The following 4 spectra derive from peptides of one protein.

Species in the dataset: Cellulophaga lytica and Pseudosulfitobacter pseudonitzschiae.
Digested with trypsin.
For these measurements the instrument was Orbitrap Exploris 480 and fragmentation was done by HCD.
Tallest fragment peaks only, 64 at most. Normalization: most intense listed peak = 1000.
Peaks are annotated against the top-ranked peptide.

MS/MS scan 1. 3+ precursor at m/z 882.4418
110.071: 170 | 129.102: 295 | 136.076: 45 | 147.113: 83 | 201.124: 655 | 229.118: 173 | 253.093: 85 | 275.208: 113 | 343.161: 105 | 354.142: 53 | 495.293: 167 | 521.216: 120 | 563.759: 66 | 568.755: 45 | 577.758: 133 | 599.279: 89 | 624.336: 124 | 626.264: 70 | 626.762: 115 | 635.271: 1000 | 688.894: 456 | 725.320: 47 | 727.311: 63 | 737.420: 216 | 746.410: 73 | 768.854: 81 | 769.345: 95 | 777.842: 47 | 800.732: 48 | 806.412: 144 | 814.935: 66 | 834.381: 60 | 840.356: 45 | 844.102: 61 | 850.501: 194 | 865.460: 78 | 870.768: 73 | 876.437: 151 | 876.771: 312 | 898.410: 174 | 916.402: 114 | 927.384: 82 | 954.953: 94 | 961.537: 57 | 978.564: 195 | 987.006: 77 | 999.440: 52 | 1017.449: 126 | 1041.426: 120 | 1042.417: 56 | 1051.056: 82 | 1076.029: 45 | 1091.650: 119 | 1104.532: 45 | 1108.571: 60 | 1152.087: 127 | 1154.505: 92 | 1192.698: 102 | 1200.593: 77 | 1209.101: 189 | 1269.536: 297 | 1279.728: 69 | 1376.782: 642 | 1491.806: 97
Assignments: y1 +K 147.113, y2 +K 275.208, y4 +GY 495.293, y5 +E 624.336, y6 +L 737.420, y7 +I 850.501, y8 +Q 978.564, y9 +L 1091.650, y10 +T 1192.698, y11 +S 1279.728, y12 +P 1376.782, y12++ 688.894, y13 +D 1491.806, y13++ 746.410, y14++ +H 814.935, y15++ +T 865.460, y17++ +NE 987.006, y18++ +K 1051.056, y19++ +D 1108.571, y20++ +S 1152.087, y21++ +N 1209.101, y22+++ +I 844.102, b2 +DI 229.118, b3 +N 343.161, b8 916.402, b9 +T 1017.449, b10 +H 1154.505, b10++ 577.758, b11 +D 1269.536, b11++ 635.271, b13++ +PS 727.311, b14++ +T 777.842, b15++ +L 834.381, b16++ +Q 898.410, b17++ +I 954.953, b20++ +LEG 1104.532, y1-H2O 129.102, y8-NH3 961.537, y21-NH3++ 1200.593, b7-H2O 769.345, b9-H2O 999.440, b10-H2O++ 568.755, b11-H2O++ 626.264, b11-NH3++ 626.762, a2 201.124, precursor-H2O+++ 876.437, precursor-NH3+++ 876.771, internal HD 253.093, internal THD 354.142, imm. H 110.071, imm. Y 136.076
What it could be:
#1 DINSDKNETHDPSTLQILEGYKK	very high

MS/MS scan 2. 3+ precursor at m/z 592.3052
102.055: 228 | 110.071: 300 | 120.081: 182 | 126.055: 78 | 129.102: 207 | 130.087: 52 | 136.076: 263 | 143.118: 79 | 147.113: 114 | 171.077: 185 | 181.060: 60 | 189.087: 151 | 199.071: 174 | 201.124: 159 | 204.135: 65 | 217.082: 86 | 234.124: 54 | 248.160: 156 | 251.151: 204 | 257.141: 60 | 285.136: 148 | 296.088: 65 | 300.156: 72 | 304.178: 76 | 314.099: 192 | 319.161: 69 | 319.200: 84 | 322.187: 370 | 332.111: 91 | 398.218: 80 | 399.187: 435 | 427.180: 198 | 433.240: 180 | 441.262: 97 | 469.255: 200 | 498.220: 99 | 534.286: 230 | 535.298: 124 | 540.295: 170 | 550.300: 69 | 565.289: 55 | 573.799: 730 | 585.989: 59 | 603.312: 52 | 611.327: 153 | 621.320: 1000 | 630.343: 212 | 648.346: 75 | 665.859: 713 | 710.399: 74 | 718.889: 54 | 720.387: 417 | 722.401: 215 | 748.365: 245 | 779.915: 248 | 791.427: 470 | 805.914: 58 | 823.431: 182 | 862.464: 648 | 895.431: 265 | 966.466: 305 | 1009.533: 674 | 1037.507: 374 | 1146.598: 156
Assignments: y1 +K 147.113, y2 +T 248.160, y3 +A 319.200, y4 +N 433.240, y5 +T 534.286, y6 +S 621.320, y7 +V 720.387, y8 +A 791.427, y9 +A 862.464, y10 +F 1009.533, y11 +H 1146.598, y11++ 573.799, y12++ +L 630.343, y13++ +A 665.859, y14++ +I 722.401, y15++ +D 779.915, y16++ +S 823.431, b2 +ES 217.082, b3 +D 332.111, y1-H2O 129.102, y1-NH3 130.087, y6-H2O 603.312, y11-NH3++ 565.289, b2-H2O 199.071, b3-H2O 314.099, b4-H2O 427.180, b5-H2O 498.220, b7-H2O 748.365, b8-H2O 895.431, b9-H2O 966.466, b10-H2O 1037.507, a1 102.055, a2 189.087, internal LH 251.151, internal HF-CO 257.141, internal HF 285.136, internal DIA 300.156, internal ALH 322.187, internal LHF 398.218, internal ALHF 469.255, imm. H 110.071, imm. F 120.081
What it could be:
#1 ESDIALHFAAVSTNATK	very high

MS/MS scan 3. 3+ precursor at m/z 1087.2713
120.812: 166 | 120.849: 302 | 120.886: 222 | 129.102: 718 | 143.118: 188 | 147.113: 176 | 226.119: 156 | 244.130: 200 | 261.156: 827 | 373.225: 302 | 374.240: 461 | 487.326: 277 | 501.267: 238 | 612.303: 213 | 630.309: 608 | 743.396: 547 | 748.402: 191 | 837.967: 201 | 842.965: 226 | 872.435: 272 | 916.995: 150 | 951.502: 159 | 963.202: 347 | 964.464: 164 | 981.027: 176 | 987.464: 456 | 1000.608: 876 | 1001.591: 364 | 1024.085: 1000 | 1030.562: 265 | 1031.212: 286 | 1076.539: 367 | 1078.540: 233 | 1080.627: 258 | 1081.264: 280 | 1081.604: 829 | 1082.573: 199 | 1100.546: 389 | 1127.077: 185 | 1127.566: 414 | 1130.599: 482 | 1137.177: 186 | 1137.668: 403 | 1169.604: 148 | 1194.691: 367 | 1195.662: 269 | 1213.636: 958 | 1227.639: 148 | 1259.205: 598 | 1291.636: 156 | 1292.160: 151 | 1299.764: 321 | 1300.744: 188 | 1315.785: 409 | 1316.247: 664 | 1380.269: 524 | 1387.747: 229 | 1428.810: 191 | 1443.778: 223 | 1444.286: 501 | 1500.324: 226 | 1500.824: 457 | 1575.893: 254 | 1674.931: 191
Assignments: y1 +K 147.113, y2 +N 261.156, y3 +I 374.240, y4 +L 487.326, y9 1000.608, y12 +GNK 1299.764, y13 +E 1428.810, y14 +F 1575.893, y15 +V 1674.931, y15++ 837.967, y18++ +PFK 1024.085, y19++ +L 1080.627, y20++ +L 1137.177, y21++ +D 1194.691, y22++ +E 1259.205, y24++ +EI 1380.269, y27+++ +SDK 1030.562, b5 501.267, b6 +E 630.309, b7 +I 743.396, b8 +E 872.435, b9 +D 987.464, b10 +L 1100.546, b11 +L 1213.636, b15++ 842.965, b17++ +FE 981.027, b20++ +GNK 1130.599, b26++ 1443.778, b27++ +I 1500.324, y1-H2O 129.102, y2-NH3 244.130, b6-H2O 612.303, a2 143.118, precursor-H2O+++ 1081.264, precursor-NH3+++ 1081.604, internal PFK 373.225, internal PFKVFE 748.402, b26++ 13C 1444.286, b27++ 13C 1500.824
What it could be:
#1 GLSDKEIEDLLPFKVFEGNKPTTTLLINK	very high

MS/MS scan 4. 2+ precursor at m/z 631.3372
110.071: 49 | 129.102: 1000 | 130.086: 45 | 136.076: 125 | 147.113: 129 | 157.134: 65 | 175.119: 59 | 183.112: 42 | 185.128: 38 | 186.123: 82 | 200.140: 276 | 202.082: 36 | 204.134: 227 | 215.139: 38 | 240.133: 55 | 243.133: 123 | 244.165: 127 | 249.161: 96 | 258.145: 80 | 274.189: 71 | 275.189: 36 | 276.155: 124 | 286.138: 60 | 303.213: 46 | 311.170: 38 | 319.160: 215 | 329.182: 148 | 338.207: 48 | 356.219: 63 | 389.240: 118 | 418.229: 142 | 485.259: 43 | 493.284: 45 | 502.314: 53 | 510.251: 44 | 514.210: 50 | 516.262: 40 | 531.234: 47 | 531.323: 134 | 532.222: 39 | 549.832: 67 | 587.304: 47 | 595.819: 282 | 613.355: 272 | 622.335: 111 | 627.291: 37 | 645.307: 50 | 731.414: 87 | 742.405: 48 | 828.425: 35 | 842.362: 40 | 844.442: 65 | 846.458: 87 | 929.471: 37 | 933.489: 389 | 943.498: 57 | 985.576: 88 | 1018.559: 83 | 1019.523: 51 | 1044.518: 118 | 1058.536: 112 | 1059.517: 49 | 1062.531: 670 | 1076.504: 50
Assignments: y1 +K 147.113, y2 +G 204.134, y3 +D 319.160, y4 +V 418.229, y8 846.458, y9 +S 933.489, y10 +E 1062.531, y11++ +K 595.819, b2 +AK 200.140, b3 +E 329.182, b8 844.442, b10 +VD 1058.536, y1-H2O 129.102, y1-NH3 130.086, y2-H2O 186.123, y6-NH3 613.355, y10-H2O 1044.518, y11-NH3++ 587.304, b2-NH3 183.112, b3-H2O 311.170, b5-NH3 514.210, precursor-H2O++ 622.335, internal KE-H2O 240.133, internal KE 258.145
What it could be:
#1 AKESDTVLVDGK	very high

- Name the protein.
  Glucose-6-phosphate isomerase (pgi, F0REV5, Cellulophaga lytica).

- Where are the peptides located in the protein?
  AKESDTVLVDGK (104-115), ESDIALHFAAVSTNATK (236-252), GLSDKEIEDLLPFKVFEGNKPTTTLLINK (451-479), DINSDKNETHDPSTLQILEGYKK (526-548).

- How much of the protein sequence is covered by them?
  They cover 15% of the protein, 81 of its 548 residues.